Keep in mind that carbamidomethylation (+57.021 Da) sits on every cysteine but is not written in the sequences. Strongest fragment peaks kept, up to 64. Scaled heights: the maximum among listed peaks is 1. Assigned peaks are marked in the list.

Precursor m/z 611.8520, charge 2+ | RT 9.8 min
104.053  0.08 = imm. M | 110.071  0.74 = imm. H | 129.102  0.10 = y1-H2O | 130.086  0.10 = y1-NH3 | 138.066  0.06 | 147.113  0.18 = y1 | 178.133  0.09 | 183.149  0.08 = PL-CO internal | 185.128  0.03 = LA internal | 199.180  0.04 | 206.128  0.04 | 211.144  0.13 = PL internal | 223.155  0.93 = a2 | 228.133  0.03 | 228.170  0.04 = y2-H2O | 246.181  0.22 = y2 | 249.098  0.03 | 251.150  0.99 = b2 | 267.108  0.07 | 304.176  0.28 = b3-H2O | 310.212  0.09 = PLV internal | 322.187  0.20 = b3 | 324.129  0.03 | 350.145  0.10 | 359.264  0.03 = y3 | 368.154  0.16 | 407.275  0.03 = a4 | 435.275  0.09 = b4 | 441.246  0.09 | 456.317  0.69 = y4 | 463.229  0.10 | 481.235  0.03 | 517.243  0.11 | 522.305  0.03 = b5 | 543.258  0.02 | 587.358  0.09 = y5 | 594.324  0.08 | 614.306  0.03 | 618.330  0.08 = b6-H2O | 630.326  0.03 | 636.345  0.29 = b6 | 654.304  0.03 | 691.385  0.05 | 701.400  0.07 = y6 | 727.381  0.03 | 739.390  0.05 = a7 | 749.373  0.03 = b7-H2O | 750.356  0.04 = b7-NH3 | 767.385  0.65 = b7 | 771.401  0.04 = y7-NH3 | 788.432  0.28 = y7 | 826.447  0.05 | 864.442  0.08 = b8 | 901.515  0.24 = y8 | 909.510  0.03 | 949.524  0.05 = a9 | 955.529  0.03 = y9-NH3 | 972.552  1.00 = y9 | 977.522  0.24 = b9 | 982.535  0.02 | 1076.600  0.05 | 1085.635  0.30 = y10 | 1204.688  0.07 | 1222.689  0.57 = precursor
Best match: HLAISNMPLVK
How sure: 99%
Error: -0.7 ppm
Share of listed intensity explained: 86%
Neutral mass: 1221.689 Da
Residues whose order the peaks leave open: none

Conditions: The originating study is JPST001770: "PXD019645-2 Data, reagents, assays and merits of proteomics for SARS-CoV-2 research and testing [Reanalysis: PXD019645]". Peptides were produced with trypsin as the protease. Spectra were acquired on Orbitrap Fusion Lumos.